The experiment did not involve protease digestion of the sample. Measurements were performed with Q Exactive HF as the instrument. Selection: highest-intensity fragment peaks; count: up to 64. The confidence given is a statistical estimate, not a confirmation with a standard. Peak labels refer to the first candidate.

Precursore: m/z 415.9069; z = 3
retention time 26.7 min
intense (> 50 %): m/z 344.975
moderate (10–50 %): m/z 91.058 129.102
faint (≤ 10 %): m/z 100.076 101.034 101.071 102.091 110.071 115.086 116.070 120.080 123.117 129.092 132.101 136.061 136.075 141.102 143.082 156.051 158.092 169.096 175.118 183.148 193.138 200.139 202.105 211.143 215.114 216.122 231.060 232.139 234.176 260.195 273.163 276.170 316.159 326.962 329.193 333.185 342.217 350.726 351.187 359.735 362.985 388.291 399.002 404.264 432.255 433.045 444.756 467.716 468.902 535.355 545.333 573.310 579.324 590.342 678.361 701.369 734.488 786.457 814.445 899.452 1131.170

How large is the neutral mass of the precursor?
The value is 1244.699 Da, the product of (m/z − 1.00728) and 3.

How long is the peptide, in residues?
Length: 11 residues.

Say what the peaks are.
101.07 (Imm-Q); 120.08 (Imm-F); 158.09 (y(1)-17); 175.12 (y(1)); 215.11 (y(2)-17); 232.14 (y(2)); 316.16 (y(3)-17); 329.19 (b(3)); 333.19 (y(3)); 351.19 (b(6)^2); 432.26 (y(4)); 545.33 (y(5)); 573.31 (b(5)); 579.32 (y(10)-17^2); 701.37 (b(6)); 786.46 (a(7)); 814.45 (b(7))

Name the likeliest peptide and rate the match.
ATRPFQLVTGR (prob. 99%)

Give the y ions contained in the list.
y1, y2, y3, y4 and y5.